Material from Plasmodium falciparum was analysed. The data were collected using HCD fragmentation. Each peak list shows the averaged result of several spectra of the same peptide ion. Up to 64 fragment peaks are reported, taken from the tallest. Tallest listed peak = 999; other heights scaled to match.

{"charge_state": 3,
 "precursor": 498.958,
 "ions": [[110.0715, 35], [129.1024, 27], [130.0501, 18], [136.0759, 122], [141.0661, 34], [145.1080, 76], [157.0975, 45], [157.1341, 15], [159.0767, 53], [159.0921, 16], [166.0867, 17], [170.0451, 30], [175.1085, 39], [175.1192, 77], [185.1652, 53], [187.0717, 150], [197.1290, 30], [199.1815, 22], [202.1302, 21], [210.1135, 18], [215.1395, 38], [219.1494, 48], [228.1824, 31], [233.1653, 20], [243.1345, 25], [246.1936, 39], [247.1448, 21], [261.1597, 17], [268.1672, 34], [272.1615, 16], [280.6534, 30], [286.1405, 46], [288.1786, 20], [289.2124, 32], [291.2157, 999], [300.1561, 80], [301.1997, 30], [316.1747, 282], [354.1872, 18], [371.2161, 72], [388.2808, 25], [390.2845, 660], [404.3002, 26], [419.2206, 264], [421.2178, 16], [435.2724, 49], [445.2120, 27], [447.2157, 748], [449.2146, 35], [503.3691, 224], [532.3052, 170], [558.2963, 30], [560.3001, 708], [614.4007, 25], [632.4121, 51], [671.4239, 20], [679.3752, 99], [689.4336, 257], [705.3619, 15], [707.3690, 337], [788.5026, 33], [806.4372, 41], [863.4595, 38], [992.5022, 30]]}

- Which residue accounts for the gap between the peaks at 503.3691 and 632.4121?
  Spacing 129.0430 -> glutamate (E), residue mass 129.0426.

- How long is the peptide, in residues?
  Residues: 11.

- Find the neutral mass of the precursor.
  1493.852 Da. Working: subtract the proton mass 1.00728 from the m/z, then multiply by 3.

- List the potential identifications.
  1. (+144.10)-GNMLFVGELVK(+144.10): 99%

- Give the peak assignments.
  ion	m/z
y1	291.2157
b3	447.2157
b4	560.3001
y2	390.2845
b5	707.3690
b2	316.1747
a3	419.2206
y5	689.4336
y3	503.3691
a4	532.3052
int(GE)	187.0717
a5	679.3752
int(GEL)	300.1561
intact tag	145.1080
int(GE-28)	159.0767
y4	632.4121
int(FV-28)	219.1494
int(VGE)	286.1405
int(VG)	157.0975
b6	806.4372
b7	863.4595
int(EL-28)	215.1395
y6	788.5026
b8	992.5022
int(VG-28)	129.1024
int(EL)	243.1345
y4-18	614.4007
b1	202.1302
int(FV)	247.1448
int(LF-28)	233.1653
a2	288.1786
y5-18	671.4239
int(LF)	261.1597